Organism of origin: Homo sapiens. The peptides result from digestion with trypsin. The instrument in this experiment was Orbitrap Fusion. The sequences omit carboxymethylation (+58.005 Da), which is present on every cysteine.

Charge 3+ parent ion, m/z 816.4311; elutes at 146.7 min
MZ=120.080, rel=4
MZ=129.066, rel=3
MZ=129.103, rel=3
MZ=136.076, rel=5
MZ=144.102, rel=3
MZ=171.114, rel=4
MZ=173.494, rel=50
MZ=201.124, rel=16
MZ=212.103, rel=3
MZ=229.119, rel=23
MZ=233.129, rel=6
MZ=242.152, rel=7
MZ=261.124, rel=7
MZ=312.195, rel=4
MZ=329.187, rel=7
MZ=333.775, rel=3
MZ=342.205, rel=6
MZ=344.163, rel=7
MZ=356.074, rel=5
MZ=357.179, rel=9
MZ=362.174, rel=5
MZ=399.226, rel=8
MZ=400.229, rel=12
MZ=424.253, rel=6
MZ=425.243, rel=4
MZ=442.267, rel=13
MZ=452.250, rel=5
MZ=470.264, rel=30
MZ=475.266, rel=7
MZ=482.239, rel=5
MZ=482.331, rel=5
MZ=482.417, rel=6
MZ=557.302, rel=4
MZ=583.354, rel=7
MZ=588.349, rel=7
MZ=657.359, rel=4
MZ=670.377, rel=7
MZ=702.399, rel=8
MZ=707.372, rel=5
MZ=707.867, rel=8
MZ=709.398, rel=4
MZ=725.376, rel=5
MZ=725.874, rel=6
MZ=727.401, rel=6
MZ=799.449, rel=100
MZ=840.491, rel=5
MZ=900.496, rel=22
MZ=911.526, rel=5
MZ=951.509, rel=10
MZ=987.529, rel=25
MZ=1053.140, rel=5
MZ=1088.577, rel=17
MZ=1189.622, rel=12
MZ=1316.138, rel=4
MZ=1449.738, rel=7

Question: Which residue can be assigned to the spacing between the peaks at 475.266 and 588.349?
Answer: The match is leucine or isoleucine (L/I): gap 113.083, residue mass 113.084.

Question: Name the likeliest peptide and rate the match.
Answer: DLLGAISGIASPYTTSTPNINSVR, 99%

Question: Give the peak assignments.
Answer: 475.266 is y(4)+, 588.349 is y(5)+, 702.399 is y(6)+, 799.449 is y(7)+, 400.229 is y(7)++, 900.496 is y(8)+, 987.529 is y(9)+, 1088.577 is y(10)+, 1189.622 is y(11)+, 1449.738 is y(13)+, 725.376 is y(13)++, 229.119 is b(2)+, 342.205 is b(3)+, 399.226 is b(4)+, 470.264 is b(5)+, 583.354 is b(6)+, 670.377 is b(7)+, 727.401 is b(8)+, 840.491 is b(9)+, 911.526 is b(10)+, 452.250 is b(5)-H2O+, 709.398 is b(8)-H2O+, 201.124 is a(2)+, 442.267 is a(5)+, 129.066 is int. GA, 171.114 is int. LG, 212.103 is int. PN, 233.129 is int. PY-CO, 242.152 is int. LGA, 261.124 is int. PY, 329.187 is int. GAIS, 344.163 is int. PYT-H2O, 362.174 is int. PYT, 136.076 is imm. Y, 725.874 is y(13)++ 13C